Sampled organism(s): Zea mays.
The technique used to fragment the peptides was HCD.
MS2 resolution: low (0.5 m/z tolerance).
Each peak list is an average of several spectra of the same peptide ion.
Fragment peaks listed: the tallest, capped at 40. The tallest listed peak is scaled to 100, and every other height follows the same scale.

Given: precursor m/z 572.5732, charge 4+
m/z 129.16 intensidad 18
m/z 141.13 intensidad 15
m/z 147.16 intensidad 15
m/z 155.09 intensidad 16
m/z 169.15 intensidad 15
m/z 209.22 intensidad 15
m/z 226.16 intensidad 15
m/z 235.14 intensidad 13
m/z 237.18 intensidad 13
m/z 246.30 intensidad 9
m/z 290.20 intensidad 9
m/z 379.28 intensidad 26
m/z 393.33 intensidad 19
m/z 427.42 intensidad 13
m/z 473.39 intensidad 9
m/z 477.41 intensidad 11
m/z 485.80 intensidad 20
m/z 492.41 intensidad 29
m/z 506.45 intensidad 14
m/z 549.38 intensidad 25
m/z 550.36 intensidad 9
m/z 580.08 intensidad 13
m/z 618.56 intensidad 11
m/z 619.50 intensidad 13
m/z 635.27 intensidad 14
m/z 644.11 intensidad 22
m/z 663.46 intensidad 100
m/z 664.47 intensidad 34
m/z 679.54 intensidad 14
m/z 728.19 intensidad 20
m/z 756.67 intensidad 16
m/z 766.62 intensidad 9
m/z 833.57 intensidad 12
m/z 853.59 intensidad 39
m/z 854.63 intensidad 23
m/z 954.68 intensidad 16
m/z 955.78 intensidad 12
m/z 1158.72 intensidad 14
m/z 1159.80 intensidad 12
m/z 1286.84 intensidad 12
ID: HVAALGNIGPAGAGFTPHLIFVK - 0.99
Modified residues: none
Molecular formula: C108H167N29O26
Calculated mass: 2286.2637 Da
Backbone bonds with an ion: 17 of 22
Fragment matches:
m/z 129.16 intensidad 18 = y1-H2O
m/z 141.13 intensidad 15 = none
m/z 147.16 intensidad 15 = y1
m/z 155.09 intensidad 16 = none
m/z 169.15 intensidad 15 = none
m/z 209.22 intensidad 15 = a2
m/z 226.16 intensidad 15 = none
m/z 235.14 intensidad 13 = none
m/z 237.18 intensidad 13 = b2
m/z 246.30 intensidad 9 = y2
m/z 290.20 intensidad 9 = b3-H2O
m/z 379.28 intensidad 26 = b4
m/z 393.33 intensidad 19 = y3
m/z 427.42 intensidad 13 = y7^2
m/z 473.39 intensidad 9 = none
m/z 477.41 intensidad 11 = none
m/z 485.80 intensidad 20 = y14^3
m/z 492.41 intensidad 29 = b5
m/z 506.45 intensidad 14 = y4
m/z 549.38 intensidad 25 = b6
m/z 550.36 intensidad 9 = b6 iso1
m/z 580.08 intensidad 13 = y10^2
m/z 618.56 intensidad 11 = none
m/z 619.50 intensidad 13 = y5
m/z 635.27 intensidad 14 = none
m/z 644.11 intensidad 22 = y12^2
m/z 663.46 intensidad 100 = b7
m/z 664.47 intensidad 34 = b7 iso1
m/z 679.54 intensidad 14 = y13^2
m/z 728.19 intensidad 20 = y14^2
m/z 756.67 intensidad 16 = y15^2 or y6
m/z 766.62 intensidad 9 = b17^2
m/z 833.57 intensidad 12 = b9
m/z 853.59 intensidad 39 = y7
m/z 854.63 intensidad 23 = y7 iso1
m/z 954.68 intensidad 16 = y8
m/z 955.78 intensidad 12 = y8 iso1
m/z 1158.72 intensidad 14 = y10
m/z 1159.80 intensidad 12 = y10 iso1
m/z 1286.84 intensidad 12 = y12